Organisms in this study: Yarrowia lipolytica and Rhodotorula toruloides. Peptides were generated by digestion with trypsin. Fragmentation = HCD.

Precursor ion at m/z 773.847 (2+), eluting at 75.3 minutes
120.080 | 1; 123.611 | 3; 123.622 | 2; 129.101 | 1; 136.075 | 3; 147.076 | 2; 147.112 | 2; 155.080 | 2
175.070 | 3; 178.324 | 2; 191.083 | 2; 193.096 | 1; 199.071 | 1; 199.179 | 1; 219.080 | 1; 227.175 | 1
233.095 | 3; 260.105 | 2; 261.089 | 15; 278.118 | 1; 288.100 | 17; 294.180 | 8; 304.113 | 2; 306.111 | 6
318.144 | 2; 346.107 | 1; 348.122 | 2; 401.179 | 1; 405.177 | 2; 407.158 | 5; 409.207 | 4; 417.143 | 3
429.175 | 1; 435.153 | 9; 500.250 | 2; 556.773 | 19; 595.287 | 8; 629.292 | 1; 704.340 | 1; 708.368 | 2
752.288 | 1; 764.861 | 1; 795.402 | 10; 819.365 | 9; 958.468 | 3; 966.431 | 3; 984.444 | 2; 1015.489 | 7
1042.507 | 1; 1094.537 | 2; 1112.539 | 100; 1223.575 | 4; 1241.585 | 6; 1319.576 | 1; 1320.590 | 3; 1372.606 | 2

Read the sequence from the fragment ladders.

The neutral mass of the precursor (m/z 773.847, 2+) is 1545.679 Da.

y-ion series, C-terminus onward, starting at 19.018 (water plus a proton):
y1 147.112: +128.094 = K
y2 294.180: +147.068 = F
y3 409.207: +115.027 = D
y4 595.287: +186.080 = W
y5 708.368: +113.081 = L/I
y6 795.402: +87.034 = S
y7 958.468: +163.066 = Y
y8 1015.489: +57.021 = G
y9 1112.539: +97.050 = P
y10 1241.585: +129.046 = E
y11 1372.606: +131.021 = M
Between the last y ion and the whole peptide (MH+): 174.08 = a mass that would fit S + S

Beginning at a proton (1.007), read the b ions from the N-terminus:
b2 175.070: +174.063 = a mass that would fit S + S
b3 306.111: +131.041 = M
b4 435.153: +129.042 = E
b? 752.288: +317.135 = tentatively M + W, order unknown

Together the steps give <174.063>MEPGYSLWDFK, with each open stretch written as its mass. I and L are not distinguished.

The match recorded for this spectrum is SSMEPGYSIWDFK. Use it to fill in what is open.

SS weighs 174.064, for the gap of 174.063.
Whole peptide: calculated 1545.681 Da, measured 1545.679.

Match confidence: 99%
Annotation: 120.080 is immonium F | 129.101 is y1-H2O | 136.075 is immonium Y | 147.076 is a2 | 147.112 is y1 | 155.080 is internal PG | 175.070 is b2 | 191.083 is internal SM-CO | 219.080 is internal SM | 233.095 is internal ME-CO | 261.089 is internal ME | 278.118 is a3 | 288.100 is b3-H2O | 294.180 is y2 | 306.111 is b3 | 318.144 is internal PGY | 348.122 is internal SME | 405.177 is internal PGYS | 407.158 is a4 | 409.207 is y3 | 417.143 is b4-H2O | 435.153 is b4 | 556.773 is y9++ | 595.287 is y4 | 704.340 is internal PGYSIW | 708.368 is y5 | 752.288 is b7 | 795.402 is y6 | 958.468 is y7 | 1015.489 is y8 | 1094.537 is y9-H2O | 1112.539 is y9 | 1223.575 is y10-H2O | 1241.585 is y10 | 1372.606 is y11